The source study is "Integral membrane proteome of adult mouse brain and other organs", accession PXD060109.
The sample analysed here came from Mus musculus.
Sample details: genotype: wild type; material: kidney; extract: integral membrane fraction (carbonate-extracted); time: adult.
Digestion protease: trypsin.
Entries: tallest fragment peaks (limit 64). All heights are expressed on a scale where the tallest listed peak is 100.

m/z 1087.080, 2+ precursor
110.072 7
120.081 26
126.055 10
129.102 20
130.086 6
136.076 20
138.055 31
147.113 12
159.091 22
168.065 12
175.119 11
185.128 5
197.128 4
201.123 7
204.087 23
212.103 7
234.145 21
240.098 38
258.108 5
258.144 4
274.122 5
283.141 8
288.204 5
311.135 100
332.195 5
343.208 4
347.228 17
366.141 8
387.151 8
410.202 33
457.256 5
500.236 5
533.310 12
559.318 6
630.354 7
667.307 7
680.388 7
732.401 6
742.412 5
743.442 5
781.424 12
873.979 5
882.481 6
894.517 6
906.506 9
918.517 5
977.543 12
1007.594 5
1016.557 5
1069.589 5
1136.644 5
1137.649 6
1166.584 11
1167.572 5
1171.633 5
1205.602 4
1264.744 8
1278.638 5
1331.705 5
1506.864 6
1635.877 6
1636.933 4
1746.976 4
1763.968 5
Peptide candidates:
- [+27.9949]-NPAVQEEIKEIITFWLSK | 85%
PTMs: formylation on the N-terminus
Monoisotopic mass: 2172.1467 Da
Cleavages seen: 15 of 17
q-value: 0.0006
From protein: Amino acid transporter heavy chain SLC3A1 (Slc3a1, Q91WV7)
Peak annotations:
147.11 → y1
234.15 → y2
347.23 → y3
533.31 → y4
680.39 → y5
781.42 → y6
894.52 → y7
1007.59 → y8
1136.64 → y9
1264.74 → y10
1506.86 → y12
1635.88 → y13
1763.97 → y14
882.48 → y14^2+
240.10 → b2
311.14 → b3
410.20 → b4
667.31 → b6
1166.58 → b10
129.10 → y1-18
130.09 → y1-17
873.98 → y14-17^2+
212.10 → a2
283.14 → a3
201.12 → internal-LS
258.11 → internal-QE
258.14 → internal-KE
387.15 → internal-QEE
500.24 → internal-QEEI
120.08 → imm(F)
159.09 → imm(W)
1137.65 → y9 iso1